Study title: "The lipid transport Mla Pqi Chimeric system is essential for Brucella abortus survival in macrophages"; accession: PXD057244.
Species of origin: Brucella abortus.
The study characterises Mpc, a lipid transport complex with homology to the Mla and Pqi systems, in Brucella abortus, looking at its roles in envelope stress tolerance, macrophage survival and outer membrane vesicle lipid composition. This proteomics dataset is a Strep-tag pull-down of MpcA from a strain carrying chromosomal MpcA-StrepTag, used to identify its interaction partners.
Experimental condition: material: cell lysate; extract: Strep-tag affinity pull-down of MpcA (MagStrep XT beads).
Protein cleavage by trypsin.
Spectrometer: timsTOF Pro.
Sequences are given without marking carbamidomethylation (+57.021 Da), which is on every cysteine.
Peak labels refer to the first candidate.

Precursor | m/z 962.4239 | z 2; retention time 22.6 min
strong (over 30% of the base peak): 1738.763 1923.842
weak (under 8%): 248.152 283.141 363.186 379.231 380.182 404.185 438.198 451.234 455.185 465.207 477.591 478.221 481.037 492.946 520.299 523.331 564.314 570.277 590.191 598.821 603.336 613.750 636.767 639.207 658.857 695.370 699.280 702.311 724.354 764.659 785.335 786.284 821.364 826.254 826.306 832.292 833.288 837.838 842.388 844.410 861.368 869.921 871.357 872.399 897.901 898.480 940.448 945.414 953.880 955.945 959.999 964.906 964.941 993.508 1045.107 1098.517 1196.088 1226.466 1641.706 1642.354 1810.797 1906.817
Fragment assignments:
363.186 y3
478.221 y4
785.335 y7
1641.706 y15
821.364 y15^2+
1738.763 y16
283.141 b3
451.234 b5
564.314 b6
724.354 b7
861.368 y16-NH3^2+
1923.842 prec
Peptide candidates:
- NAPPALCDTAQSGYDDTK (very likely)
Modified residues: only the fixed ones | Molecular formula: C79H122N22O32S | Calculated mass: 1922.8316 Da | Share of listed intensity explained: 64% | Bond coverage: 8 of 17 | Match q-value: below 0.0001 | Protein match: Guanine deaminase (BruAb1_0380, Q57F06) | Location: 167-184 | Observed mass: 1922.833 Da | Residues whose order the peaks leave open: N1-A2, P4-A5, D8-Q11, S12-Y14, D16-K18